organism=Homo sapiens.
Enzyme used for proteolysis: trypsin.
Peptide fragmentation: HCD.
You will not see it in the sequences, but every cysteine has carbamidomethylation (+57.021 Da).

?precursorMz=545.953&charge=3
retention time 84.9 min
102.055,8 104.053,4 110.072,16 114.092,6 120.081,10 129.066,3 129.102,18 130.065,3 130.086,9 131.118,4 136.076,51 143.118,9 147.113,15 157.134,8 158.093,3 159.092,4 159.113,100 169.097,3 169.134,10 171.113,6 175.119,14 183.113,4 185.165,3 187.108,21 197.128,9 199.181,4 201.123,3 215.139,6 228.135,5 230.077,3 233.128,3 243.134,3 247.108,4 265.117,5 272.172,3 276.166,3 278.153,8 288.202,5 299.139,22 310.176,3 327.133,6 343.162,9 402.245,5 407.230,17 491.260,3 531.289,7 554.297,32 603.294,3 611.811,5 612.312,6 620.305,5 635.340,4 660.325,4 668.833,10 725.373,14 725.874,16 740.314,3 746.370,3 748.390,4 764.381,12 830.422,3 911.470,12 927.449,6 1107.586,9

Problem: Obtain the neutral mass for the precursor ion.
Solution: Computed: 1634.837 Da. Method: (m/z − 1.00728) × 3.

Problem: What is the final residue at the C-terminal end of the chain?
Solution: Lysine, K.

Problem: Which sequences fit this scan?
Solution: SVINDPVYKENVMK, 99%

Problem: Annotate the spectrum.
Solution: 159.11 is a2 | 136.08 is imm. Y | 554.30 is y9++ | 187.11 is b2 | 129.10 is y1-H2O | 147.11 is y1 | 911.47 is y7 | 668.83 is y11++ | 169.13 is internal PV-CO | 197.13 is internal PV | 130.09 is y1-NH3 | 1107.59 is y9 | 343.16 is internal IND | 102.06 is imm. E | 278.15 is y2 | 327.13 is internal NDP | 612.31 is y10++ M+1 | 611.81 is y10++ | 620.31 is y5 | 228.14 is internal IN | 660.33 is y11-NH3++ | 104.05 is imm. M | 230.08 is internal ND | 603.29 is y10-NH3++ | 169.10 is b2-H2O | 491.26 is y4

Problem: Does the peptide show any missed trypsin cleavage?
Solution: Cleavage was missed after K9, for a total of 1.

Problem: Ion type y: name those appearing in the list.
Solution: y1, y2, y4, y5, y7, y9, y10 and y11.

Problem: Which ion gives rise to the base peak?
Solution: The ion at m/z 159.113 is a2, corresponding to the first 2 residues (SV), charge 1+, minus CO.